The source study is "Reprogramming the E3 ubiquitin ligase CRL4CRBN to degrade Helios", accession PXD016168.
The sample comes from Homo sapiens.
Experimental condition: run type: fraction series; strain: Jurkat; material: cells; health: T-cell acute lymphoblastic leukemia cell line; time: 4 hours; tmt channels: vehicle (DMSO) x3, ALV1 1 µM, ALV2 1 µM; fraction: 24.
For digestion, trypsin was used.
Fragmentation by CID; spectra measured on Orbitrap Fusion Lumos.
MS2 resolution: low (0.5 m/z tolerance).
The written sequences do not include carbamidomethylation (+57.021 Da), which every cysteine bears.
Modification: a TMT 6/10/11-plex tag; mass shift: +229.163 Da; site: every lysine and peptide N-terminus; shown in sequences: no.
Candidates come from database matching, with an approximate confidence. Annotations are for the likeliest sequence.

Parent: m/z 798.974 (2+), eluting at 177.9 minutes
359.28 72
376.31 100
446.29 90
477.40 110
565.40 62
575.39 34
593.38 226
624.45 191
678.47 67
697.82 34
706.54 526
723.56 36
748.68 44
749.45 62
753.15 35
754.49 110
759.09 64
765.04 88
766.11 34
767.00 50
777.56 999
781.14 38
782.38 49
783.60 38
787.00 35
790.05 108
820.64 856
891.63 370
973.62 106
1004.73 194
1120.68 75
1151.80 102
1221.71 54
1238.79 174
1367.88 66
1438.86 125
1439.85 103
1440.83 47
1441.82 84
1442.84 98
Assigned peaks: 376.31 (y1); 477.40 (y2); 624.45 (y3); 723.56 (y4); 820.64 (y5); 891.63 (y6); 1004.73 (y7); 1151.80 (y8); 1238.79 (y9); 446.29 (b2); 593.38 (b3); 706.54 (b4); 777.56 (b5); 973.62 (b7); 1120.68 (b8); 1221.71 (b9); 575.39 (b3-18); 565.40 (a3); 678.47 (a4); 749.45 (a5); 790.05 (precursor-18(2+))
Sequence: ESFLAPVFTK
Posterior probability: 99%
Modified residues: only the fixed ones | Calculated mass: 1595.9329 Da | Intensity explained: 79% | Backbone bonds with an ion: 9 of 9 | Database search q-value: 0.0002 | Protein: Chromodomain-helicase-DNA-binding protein 6 (CHD6, Q8TD26) | Location: 2163-2172 | Taxon: Homo sapiens | Observed mass: 1595.933 Da